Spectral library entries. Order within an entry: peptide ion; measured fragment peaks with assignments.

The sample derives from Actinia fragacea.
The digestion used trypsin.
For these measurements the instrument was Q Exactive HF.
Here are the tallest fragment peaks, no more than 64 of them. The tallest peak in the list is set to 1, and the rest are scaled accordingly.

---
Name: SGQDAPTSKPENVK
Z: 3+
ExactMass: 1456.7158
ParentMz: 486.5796
peaks:
  - [100.075, 0.083]
  - [101.071, 0.266, "immonium Q"]
  - [102.055, 0.393, "immonium E"]
  - [110.060, 0.064]
  - [110.071, 0.212]
  - [117.065, 0.208, "a2"]
  - [120.080, 0.067]
  - [127.086, 0.055]
  - [129.102, 1.000, "y1-H2O"]
  - [130.049, 0.107]
  - [130.086, 0.137, "y1-NH3"]
  - [145.060, 0.274, "b2"]
  - [145.096, 0.134]
  - [147.076, 0.117]
  - [147.112, 0.177, "y1"]
  - [155.081, 0.291]
  - [159.076, 0.063]
  - [162.086, 0.080]
  - [171.112, 0.093]
  - [173.091, 0.681]
  - [183.075, 0.076]
  - [185.091, 0.057]
  - [186.086, 0.072]
  - [199.107, 0.109]
  - [201.086, 0.354]
  - [203.102, 0.107]
  - [213.086, 0.084]
  - [216.133, 0.118]
  - [227.101, 0.120]
  - [240.133, 0.270]
  - [244.091, 0.077]
  - [258.143, 0.060]
  - [284.123, 0.063, "int DAP"]
  - [301.113, 0.056, "int GQD"]
  - [313.185, 0.055, "int SKP"]
  - [333.852, 0.062]
  - [341.144, 0.058, "int PEN"]
  - [342.127, 0.072]
  - [373.170, 0.165]
  - [414.232, 0.075, "int PTSK"]
  - [442.227, 0.120, "int SKPE"]
  - [451.748, 0.062, "y8++"]
  - [470.222, 0.110]
  - [472.759, 0.112]
  - [491.269, 0.057, "y9-H2O++"]
  - [500.273, 0.537, "y9++"]
  - [501.268, 0.066]
  - [514.252, 0.081]
  - [514.585, 0.134]
  - [535.793, 0.137, "y10++"]
  - [586.315, 0.386, "y5"]
  - [593.307, 0.135, "y11++"]
  - [648.822, 0.138, "y12-NH3++"]
  - [682.297, 0.064]
  - [722.347, 0.076]
  - [727.351, 0.064]
  - [770.872, 0.085]
  - [771.374, 0.175]
  - [801.442, 0.123, "y7"]
  - [828.370, 0.055]
  - [902.487, 0.127, "y8"]
  - [999.542, 0.154, "y9"]
  - [1011.417, 0.114]
  - [1099.518, 0.111]
How sure: 0.99

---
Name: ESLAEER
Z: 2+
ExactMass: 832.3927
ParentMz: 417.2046
peaks:
  - [102.055, 0.123, "a1"]
  - [110.071, 0.084]
  - [112.087, 0.017, "immonium R-NH3"]
  - [120.080, 0.032]
  - [126.054, 0.084]
  - [129.102, 0.073]
  - [130.086, 0.032]
  - [136.075, 0.021]
  - [144.065, 0.017]
  - [147.112, 0.047]
  - [157.133, 0.046, "int LA-CO"]
  - [158.091, 0.030, "y1-NH3"]
  - [166.060, 0.017]
  - [167.092, 0.024]
  - [171.075, 0.135]
  - [172.071, 0.019]
  - [173.091, 0.027, "int AE-CO"]
  - [173.128, 0.074, "int SL-CO"]
  - [174.054, 0.027]
  - [175.118, 0.210, "y1"]
  - [181.060, 0.039]
  - [185.128, 0.043, "int LA"]
  - [189.086, 0.105, "a2"]
  - [195.087, 0.019]
  - [197.102, 0.034]
  - [199.070, 0.142, "b2-H2O"]
  - [201.086, 0.046, "int AE"]
  - [201.122, 0.026, "int SL"]
  - [208.071, 0.023]
  - [210.475, 0.035]
  - [217.081, 0.076, "b2"]
  - [225.097, 0.122]
  - [252.624, 0.019, "y4++"]
  - [266.148, 0.100]
  - [269.123, 0.036]
  - [284.158, 0.040]
  - [286.150, 0.023, "y2-H2O"]
  - [287.133, 0.039, "y2-NH3"]
  - [294.143, 0.077]
  - [304.160, 0.424, "y2"]
  - [309.164, 0.025, "y5++"]
  - [312.153, 0.124, "b3-H2O"]
  - [331.664, 0.044]
  - [338.181, 0.024]
  - [345.186, 0.036]
  - [348.154, 0.027]
  - [365.179, 0.031]
  - [373.187, 0.051]
  - [383.190, 0.025, "b4-H2O"]
  - [398.164, 0.026]
  - [415.190, 0.077, "y3-H2O"]
  - [433.201, 0.482, "y3"]
  - [468.219, 0.019]
  - [486.228, 0.052, "y4-H2O"]
  - [487.211, 0.019, "y4-NH3"]
  - [495.224, 0.025]
  - [504.238, 1.000, "y4"]
  - [515.290, 0.028]
  - [549.274, 0.034]
  - [607.302, 0.025]
  - [608.307, 0.075]
  - [617.321, 0.299, "y5"]
  - [662.320, 0.042]
  - [704.353, 0.096, "y6"]
How sure: 0.99

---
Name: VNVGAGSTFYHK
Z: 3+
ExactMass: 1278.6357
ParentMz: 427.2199
peaks:
  - [101.071, 0.247, "int GA-CO"]
  - [102.055, 0.076]
  - [104.053, 0.110]
  - [110.071, 0.448, "immonium H"]
  - [116.070, 0.162]
  - [120.081, 0.529, "immonium F"]
  - [127.086, 0.141]
  - [129.066, 0.167, "int GA"]
  - [129.102, 0.643, "y1-H2O"]
  - [130.086, 0.234, "y1-NH3"]
  - [136.075, 1.000, "immonium Y"]
  - [141.102, 0.112]
  - [143.117, 0.109]
  - [147.112, 0.321, "y1"]
  - [156.076, 0.102]
  - [157.096, 0.188, "int VG"]
  - [169.096, 0.385]
  - [175.107, 0.077]
  - [175.118, 0.137]
  - [185.091, 0.075]
  - [186.087, 0.076, "int GAG"]
  - [186.123, 0.638, "a2"]
  - [187.143, 0.345]
  - [197.091, 0.257, "b2-NH3"]
  - [199.179, 0.112]
  - [207.112, 0.386]
  - [214.118, 0.700, "b2"]
  - [215.138, 0.102]
  - [235.107, 0.160]
  - [237.122, 0.074]
  - [244.164, 0.074]
  - [254.112, 0.115]
  - [266.160, 0.153, "y2-H2O"]
  - [268.164, 0.076]
  - [280.139, 0.150]
  - [284.170, 0.373, "y2"]
  - [294.180, 0.107]
  - [296.080, 0.103]
  - [301.128, 0.146, "int YH"]
  - [301.185, 0.127]
  - [348.196, 0.078]
  - [358.207, 0.231]
  - [420.204, 0.102, "y7++"]
  - [447.233, 0.212, "y3"]
  - [455.722, 0.079, "y8++"]
  - [473.234, 0.122]
  - [537.276, 0.131]
  - [553.271, 0.126]
  - [594.300, 0.204, "y4"]
  - [595.390, 0.131]
  - [602.384, 0.077]
  - [620.300, 0.412]
  - [629.362, 0.092]
  - [639.294, 0.181]
  - [650.359, 0.155]
  - [684.306, 0.074]
  - [691.336, 0.292]
  - [695.342, 0.151, "y5"]
  - [715.469, 0.092]
  - [741.329, 0.170]
  - [782.381, 0.098, "y6"]
  - [839.401, 0.382, "y7"]
  - [910.437, 0.126, "y8"]
  - [967.459, 0.507, "y9"]
How sure: 0.99

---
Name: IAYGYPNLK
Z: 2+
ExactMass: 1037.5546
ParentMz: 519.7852
peaks:
  - [101.071, 0.079]
  - [102.055, 0.126]
  - [104.053, 0.090]
  - [110.071, 0.095]
  - [120.080, 0.251]
  - [129.102, 0.249, "y1-H2O"]
  - [130.049, 0.061]
  - [130.086, 0.128, "y1-NH3"]
  - [133.042, 0.072]
  - [136.075, 1.000, "immonium Y"]
  - [141.065, 0.092]
  - [143.117, 0.065]
  - [147.075, 0.060]
  - [147.112, 0.204, "y1"]
  - [157.133, 0.588, "a2"]
  - [159.076, 0.123]
  - [159.091, 0.058]
  - [159.112, 0.057]
  - [167.055, 0.043]
  - [169.096, 0.050]
  - [171.112, 0.058]
  - [173.091, 0.049]
  - [175.118, 0.135]
  - [185.128, 0.354, "b2"]
  - [185.164, 0.047]
  - [187.070, 0.198]
  - [187.107, 0.171]
  - [201.122, 0.058]
  - [207.112, 0.093, "int AY-CO"]
  - [212.102, 0.206, "int PN"]
  - [216.097, 0.055]
  - [217.081, 0.077]
  - [221.091, 0.057, "int YG"]
  - [226.118, 0.045]
  - [235.107, 0.058, "int AY"]
  - [237.122, 0.045]
  - [240.134, 0.045]
  - [258.143, 0.071]
  - [260.196, 0.167, "y2"]
  - [262.150, 0.050]
  - [286.138, 0.073]
  - [292.127, 0.067, "int AYG"]
  - [299.060, 0.175]
  - [325.185, 0.155, "int PNL"]
  - [341.217, 0.056]
  - [409.217, 0.053]
  - [434.247, 0.066]
  - [454.262, 0.122, "y4-NH3"]
  - [471.290, 0.908, "y4"]
  - [496.249, 0.240]
  - [499.295, 0.065]
  - [609.334, 0.099]
  - [634.351, 0.141, "y5"]
  - [646.364, 0.084]
  - [666.352, 0.503]
  - [691.372, 0.417, "y6"]
  - [708.333, 0.045]
  - [735.373, 0.059]
  - [753.384, 1.000]
  - [774.422, 0.063]
  - [852.453, 0.155]
  - [854.436, 0.460, "y7"]
  - [925.471, 0.292, "y8"]
  - [967.477, 0.045]
How sure: 0.99

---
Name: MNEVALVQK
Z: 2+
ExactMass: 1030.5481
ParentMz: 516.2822
peaks:
  - [101.071, 0.089, "immonium Q"]
  - [102.055, 0.158, "immonium E"]
  - [104.053, 0.793, "immonium M"]
  - [129.102, 0.095, "y1-H2O"]
  - [130.086, 0.070, "y1-NH3"]
  - [131.081, 0.047]
  - [147.112, 0.132, "y1"]
  - [159.091, 0.211]
  - [159.112, 0.939]
  - [175.118, 0.238]
  - [181.060, 0.060]
  - [185.127, 0.073]
  - [187.070, 0.064]
  - [187.107, 0.347]
  - [201.068, 0.202]
  - [201.122, 0.059]
  - [211.271, 0.053]
  - [218.095, 0.044, "a2"]
  - [228.133, 0.129]
  - [229.063, 0.179, "b2-NH3"]
  - [229.117, 0.055]
  - [240.133, 0.066]
  - [244.092, 0.156]
  - [246.089, 0.321, "b2"]
  - [256.128, 0.117]
  - [257.159, 0.161, "y2-H2O"]
  - [258.143, 0.235, "y2-NH3"]
  - [274.137, 0.077]
  - [274.186, 0.119]
  - [275.170, 0.237, "y2"]
  - [276.165, 0.196]
  - [284.087, 0.060]
  - [284.195, 0.123, "int VAL"]
  - [288.201, 0.190]
  - [300.153, 0.068, "int EVA"]
  - [302.096, 0.054]
  - [327.164, 0.113]
  - [336.159, 0.072]
  - [343.159, 0.076, "int NEV"]
  - [358.105, 0.113, "b3-NH3"]
  - [373.253, 0.107]
  - [374.237, 0.241, "y3"]
  - [375.131, 0.201, "b3"]
  - [411.168, 0.085]
  - [413.127, 0.141]
  - [413.236, 0.079, "int EVAL"]
  - [414.197, 0.078, "int NEVA"]
  - [429.177, 0.169]
  - [470.270, 0.047]
  - [480.205, 0.049]
  - [485.231, 0.116]
  - [487.289, 0.221]
  - [487.325, 0.090, "y4"]
  - [502.259, 0.754]
  - [527.280, 0.058]
  - [558.358, 0.590, "y5"]
  - [600.379, 0.225]
  - [657.425, 0.283, "y6"]
  - [688.336, 0.281]
  - [759.371, 0.155]
  - [768.453, 0.052, "y7-H2O"]
  - [786.466, 0.241, "y7"]
  - [846.405, 1.000]
  - [900.508, 0.200, "y8"]
How sure: 0.99